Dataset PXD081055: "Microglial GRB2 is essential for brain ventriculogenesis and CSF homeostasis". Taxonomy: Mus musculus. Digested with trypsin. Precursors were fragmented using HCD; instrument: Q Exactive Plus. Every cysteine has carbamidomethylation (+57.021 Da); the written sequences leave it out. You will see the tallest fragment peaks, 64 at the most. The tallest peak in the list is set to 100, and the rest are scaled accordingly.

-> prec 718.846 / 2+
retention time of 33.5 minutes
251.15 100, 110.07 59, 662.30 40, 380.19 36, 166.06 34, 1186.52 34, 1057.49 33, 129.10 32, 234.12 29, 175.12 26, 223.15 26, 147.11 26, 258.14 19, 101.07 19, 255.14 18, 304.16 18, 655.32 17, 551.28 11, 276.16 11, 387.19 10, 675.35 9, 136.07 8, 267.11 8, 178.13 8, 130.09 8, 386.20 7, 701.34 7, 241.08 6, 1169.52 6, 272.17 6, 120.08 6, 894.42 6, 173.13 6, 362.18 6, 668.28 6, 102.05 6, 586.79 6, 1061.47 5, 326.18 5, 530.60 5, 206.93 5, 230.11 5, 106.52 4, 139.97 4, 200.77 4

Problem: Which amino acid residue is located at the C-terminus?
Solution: K = lysine.

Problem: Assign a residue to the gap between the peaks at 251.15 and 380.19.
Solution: The separation is 129.04, consistent with glutamate (E) at residue mass 129.04.

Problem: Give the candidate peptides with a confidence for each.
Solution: LHEYNTQFQEK 0.99

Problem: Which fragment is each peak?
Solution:
147.11 y1+
276.16 y2+
551.28 y4+
894.42 y7+
1057.49 y8+
1186.52 y9+
662.30 y10++
251.15 b2+
380.19 b3+
129.10 y1-H2O+
130.09 y1-NH3+
258.14 y2-H2O+
386.20 y3-H2O+
387.19 y3-NH3+
1169.52 y9-NH3+
362.18 b3-H2O+
223.15 a2+
230.11 int(TQ)
267.11 int(HE)
101.07 imm. Q
102.05 imm. E
110.07 imm. H
120.08 imm. F
136.07 imm. Y